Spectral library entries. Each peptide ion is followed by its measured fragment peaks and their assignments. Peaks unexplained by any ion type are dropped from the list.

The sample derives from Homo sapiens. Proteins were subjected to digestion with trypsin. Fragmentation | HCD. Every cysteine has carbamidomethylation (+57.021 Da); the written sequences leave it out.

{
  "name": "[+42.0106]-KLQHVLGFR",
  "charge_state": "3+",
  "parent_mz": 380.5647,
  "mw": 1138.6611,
  "peakList": {"110.072": [29, "immonium H"],"120.082": [21, "immonium F"],"171.115": [19, "b1"],"175.121": [31, "y1"],"209.142": [6, "internal HV-CO"],"237.136": [6, "internal HV"],"266.192": [4, "b2-H2O"],"275.164": [8, "b4^2+"],"284.199": [4, "b2"],"305.163": [5, "y2-NH3"],"324.699": [8, "b5^2+"],"364.716": [36, "y6^2+"],"420.239": [18, "y7-NH3^2+"],"428.744": [4, "y7^2+"],"475.268": [5, "y4-NH3"],"485.294": [7, "y8^2+"],"492.298": [100, "y4"],"521.324": [14, "a4"],"532.289": [5, "b4-NH3"],"549.321": [53, "b4"],"591.366": [44, "y5"],"728.426": [36, "y6"]}
}
Confidence: 99%

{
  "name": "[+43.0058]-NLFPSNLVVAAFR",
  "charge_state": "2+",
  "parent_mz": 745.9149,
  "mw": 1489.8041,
  "peakList": {"120.081": [23, "immonium F"],"143.118": [4, "internal VA-CO"],"158.056": [75, "b1"],"171.113": [3, "internal VA"],"175.119": [5, "y1"],"185.092": [3, "internal PS"],"243.147": [17, "a2"],"271.140": [70, "b2"],"299.134": [3, "internal PSN"],"327.204": [2, "internal NLV"],"412.221": [10, "internal PSNL"],"464.261": [5, "y4"],"537.309": [8, "y10^2+"],"563.329": [9, "y5"],"662.396": [8, "y6"],"976.553": [5, "y9"],"1073.610": [100, "y10"],"1220.671": [8, "y11"]}
}
Confidence: 99%

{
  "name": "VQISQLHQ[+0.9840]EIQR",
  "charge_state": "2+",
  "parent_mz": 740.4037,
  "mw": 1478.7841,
  "peakList": {"101.072": [12, "immonium Q"],"110.072": [14, "immonium H"],"173.129": [4, "internal IS-CO"],"175.119": [27, "y1"],"201.124": [5, "internal IS"],"211.109": [19, "b2-NH3"],"216.098": [5, "internal SQ"],"228.135": [100, "b2"],"242.150": [10, "internal QI"],"303.178": [9, "y2"],"311.171": [8, "internal QIS-H2O"],"329.183": [8, "internal QIS"],"341.219": [16, "b3"],"406.208": [5, "y6^2+"],"410.243": [5, "b4-H2O"],"416.263": [10, "y3"],"428.251": [3, "b4"],"518.268": [3, "y8-NH3^2+"],"538.298": [5, "b5-H2O"],"545.304": [15, "y4"],"556.310": [5, "b5"],"570.293": [20, "y9^2+"],"626.837": [39, "y10^2+"],"669.396": [3, "b6"],"674.348": [34, "y5"],"681.864": [5, "y11-H2O^2+"],"682.359": [15, "y11-NH3^2+"],"690.868": [9, "y11^2+"],"691.367": [9, "y11^2+ 13C"],"731.393": [4, "p-H2O^2+"],"806.453": [3, "b7"],"811.407": [76, "y6"],"924.492": [44, "y7"],"1035.522": [9, "y8-NH3"],"1052.550": [27, "y8"],"1121.573": [4, "y9-H2O"],"1122.560": [4, "y9-NH3"],"1139.583": [91, "y9"],"1235.646": [8, "y10-NH3"],"1252.666": [70, "y10"]}
}
Confidence: 99%

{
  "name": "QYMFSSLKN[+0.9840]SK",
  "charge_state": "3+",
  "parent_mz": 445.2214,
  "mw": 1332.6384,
  "peakList": {"101.072": [5, "a1"],"104.053": [89, "immonium M"],"120.081": [80, "immonium F"],"129.103": [100, "y1-H2O"],"130.086": [35, "y1-NH3"],"136.076": [45, "immonium Y"],"147.113": [55, "y1"],"216.135": [5, "y2-H2O"],"234.145": [78, "y2"],"274.119": [35, "b2-H2O"],"331.164": [7, "y3-H2O"],"339.196": [7, "y6^2+"],"349.170": [49, "y3"],"382.712": [27, "y7^2+"],"405.160": [11, "b3-H2O"],"406.145": [10, "b3-NH3"],"439.216": [55, "p-H2O^3+"],"456.244": [36, "y8^2+"],"459.254": [7, "y4-H2O"],"477.269": [9, "y4"],"521.767": [9, "y9^2+"],"541.758": [29, "b9-H2O^2+"],"552.229": [8, "b4-H2O"],"677.378": [9, "y6"],"764.415": [28, "y7"],"911.479": [8, "y8"]}
}
Confidence: 99%